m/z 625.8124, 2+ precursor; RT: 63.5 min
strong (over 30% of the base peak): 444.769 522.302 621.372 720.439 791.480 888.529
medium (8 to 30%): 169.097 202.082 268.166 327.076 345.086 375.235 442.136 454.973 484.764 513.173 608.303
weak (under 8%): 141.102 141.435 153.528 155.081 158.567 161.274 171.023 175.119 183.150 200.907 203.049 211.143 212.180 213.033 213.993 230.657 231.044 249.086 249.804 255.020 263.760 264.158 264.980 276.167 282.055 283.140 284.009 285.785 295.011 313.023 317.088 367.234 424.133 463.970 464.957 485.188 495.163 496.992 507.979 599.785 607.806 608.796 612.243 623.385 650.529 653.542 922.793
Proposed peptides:
1) C(+57.02)SN(+0.98)PAVVFVTR | 0.99
Calculated mass: 1249.6125 Da | Mass error: -1.8 ppm | Intensity explained: 67% | Bond coverage: 8 of 10 | Source protein: C-C motif chemokine 5 (CCL5, P13501) | Residues: 57-67 | Protein's organism: Homo sapiens | Order not fixed by the main ion series: C1-N3
Peak annotations:
ion	m/z
y1+	175.119
y2+	276.167
y3+	375.235
y4+	522.302
y5+	621.372
y6+	720.439
y7+	791.480
y8+	888.529
y8++	444.769
b3-H2O+	345.086
b4-H2O+	442.136
b5-H2O+	513.173
b6-H2O+	612.243
internal PA-CO	141.102
internal PA	169.097
internal PAV	268.166
internal PAVV	367.234

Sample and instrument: The sample was sourced from Homo sapiens. Digestion enzyme: trypsin. Fragmentation used: HCD.